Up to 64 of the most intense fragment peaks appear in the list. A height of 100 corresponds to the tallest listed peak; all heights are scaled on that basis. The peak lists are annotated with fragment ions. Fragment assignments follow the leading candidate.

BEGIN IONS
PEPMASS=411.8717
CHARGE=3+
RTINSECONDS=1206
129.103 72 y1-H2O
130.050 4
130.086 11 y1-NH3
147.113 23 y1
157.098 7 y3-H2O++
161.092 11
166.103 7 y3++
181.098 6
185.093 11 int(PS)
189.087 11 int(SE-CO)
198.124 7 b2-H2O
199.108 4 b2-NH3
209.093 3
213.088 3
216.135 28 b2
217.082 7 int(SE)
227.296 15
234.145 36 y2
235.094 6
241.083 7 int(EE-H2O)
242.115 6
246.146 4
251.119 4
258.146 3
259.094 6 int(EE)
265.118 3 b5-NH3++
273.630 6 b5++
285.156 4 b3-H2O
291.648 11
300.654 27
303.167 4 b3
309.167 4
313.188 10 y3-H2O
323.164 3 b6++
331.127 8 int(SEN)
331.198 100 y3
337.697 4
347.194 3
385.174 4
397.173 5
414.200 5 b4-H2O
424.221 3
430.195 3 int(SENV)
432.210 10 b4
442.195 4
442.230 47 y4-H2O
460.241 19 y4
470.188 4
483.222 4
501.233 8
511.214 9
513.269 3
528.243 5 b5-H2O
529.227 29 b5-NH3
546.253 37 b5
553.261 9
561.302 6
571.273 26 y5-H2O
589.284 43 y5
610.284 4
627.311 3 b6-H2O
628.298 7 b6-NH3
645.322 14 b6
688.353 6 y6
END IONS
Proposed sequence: SKSENVEEPSK (99%)
Modified residues: none
Precursor error: +3.9 ppm
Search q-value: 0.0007
Precursor neutral mass: 1232.593 Da
Order taken from the database: S1-K2

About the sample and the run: The sample was sourced from Arabidopsis thaliana. Experimental condition: strain: Col-0; material: seedlings, 7-day-old; extract: streptavidin pull-down of biotinylated proteins, on-bead trypsin digest. Digested with trypsin. Recorded with HCD fragmentation (instrument: Orbitrap Exploris 480).